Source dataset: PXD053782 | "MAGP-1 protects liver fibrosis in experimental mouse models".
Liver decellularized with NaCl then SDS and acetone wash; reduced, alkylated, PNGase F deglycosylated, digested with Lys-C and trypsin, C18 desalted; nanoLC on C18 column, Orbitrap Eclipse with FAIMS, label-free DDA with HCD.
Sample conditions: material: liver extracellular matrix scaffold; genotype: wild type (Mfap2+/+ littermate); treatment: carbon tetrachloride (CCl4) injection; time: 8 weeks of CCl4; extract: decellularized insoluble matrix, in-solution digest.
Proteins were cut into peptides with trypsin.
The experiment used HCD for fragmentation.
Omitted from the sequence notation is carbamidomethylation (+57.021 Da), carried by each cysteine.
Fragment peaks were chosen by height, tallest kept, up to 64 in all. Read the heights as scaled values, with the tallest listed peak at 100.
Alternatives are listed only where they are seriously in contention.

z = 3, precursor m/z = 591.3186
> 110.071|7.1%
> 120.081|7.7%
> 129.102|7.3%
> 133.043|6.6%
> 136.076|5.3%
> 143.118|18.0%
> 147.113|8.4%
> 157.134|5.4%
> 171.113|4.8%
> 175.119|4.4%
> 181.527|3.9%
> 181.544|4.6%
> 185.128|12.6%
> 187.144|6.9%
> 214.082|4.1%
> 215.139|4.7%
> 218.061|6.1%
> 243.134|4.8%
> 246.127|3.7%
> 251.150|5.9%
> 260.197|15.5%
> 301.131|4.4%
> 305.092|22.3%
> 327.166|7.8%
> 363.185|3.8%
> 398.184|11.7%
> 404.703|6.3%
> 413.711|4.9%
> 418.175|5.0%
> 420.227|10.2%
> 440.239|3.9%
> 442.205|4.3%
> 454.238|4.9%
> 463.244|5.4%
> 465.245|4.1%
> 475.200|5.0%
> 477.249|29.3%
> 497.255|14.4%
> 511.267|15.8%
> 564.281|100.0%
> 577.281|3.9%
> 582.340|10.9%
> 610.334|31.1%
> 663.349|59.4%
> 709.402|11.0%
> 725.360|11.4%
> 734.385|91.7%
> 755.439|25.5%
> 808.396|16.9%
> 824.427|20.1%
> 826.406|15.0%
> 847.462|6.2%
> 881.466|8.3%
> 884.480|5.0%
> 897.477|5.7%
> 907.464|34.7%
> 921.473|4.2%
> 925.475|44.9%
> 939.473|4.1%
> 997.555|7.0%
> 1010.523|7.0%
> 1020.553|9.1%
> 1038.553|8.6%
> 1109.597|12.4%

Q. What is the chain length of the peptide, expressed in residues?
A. Peptide length = 16 residues.

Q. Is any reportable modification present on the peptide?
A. No modification to report.

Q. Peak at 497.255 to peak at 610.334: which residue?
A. They sit 113.079 apart, and that matches leucine or isoleucine (L/I) (residue mass 113.084).

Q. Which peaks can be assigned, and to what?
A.
- 147.113: y1 +K
- 260.197: y2 +L
- 420.227: y3 +C
- 477.249: y4 +G
- 564.281: y5 +S
- 663.349: y6 +V
- 734.385: y7 +A
- 847.462: y8 +I
- 497.255: b4
- 610.334: b5 +L
- 709.402: b6 +V
- 824.427: b7 +D
- 925.475: b8 +T
- 463.244: b8^2+
- 1038.553: b9 +I
- 1109.597: b10 +A
- 129.102: y1-H2O
- 907.464: b8-H2O
- 454.238: b8-H2O^2+
- 1020.553: b9-H2O
- 582.340: a5
- 897.477: a8
- 143.118: internal AV-CO
- 157.134: internal IA-CO
- 171.113: internal AV
- 185.128: internal IA
- 187.144: internal TI-CO
- 215.139: internal TI
- 218.061: internal GC
- 251.150: internal HL
- 301.131: internal YH
- 305.092: internal SGC
- 398.184: internal PYH
- 418.175: internal SGCL
- 465.245: internal HLVD
- 511.267: internal PYHL
- 725.360: internal PYHLVD
- 110.071: H immonium
- 133.043: C(cam) immonium
- 136.076: Y immonium

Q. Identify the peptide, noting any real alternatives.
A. VPYHLVDTIAVSGCLK
P(correct): 99%
Close rivals: nothing close

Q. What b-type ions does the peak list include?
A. b4, b5, b6, b7, b8, b9 and b10.

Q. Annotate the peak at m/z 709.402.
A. Ion: b6. m/z: 709.402. Corresponds to the first 6 residues (VPYHLV), charge 1+.

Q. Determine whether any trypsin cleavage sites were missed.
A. The peptide contains none.

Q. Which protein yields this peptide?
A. Galectin-9 (Lgals9, O08573), residues 125 to 140.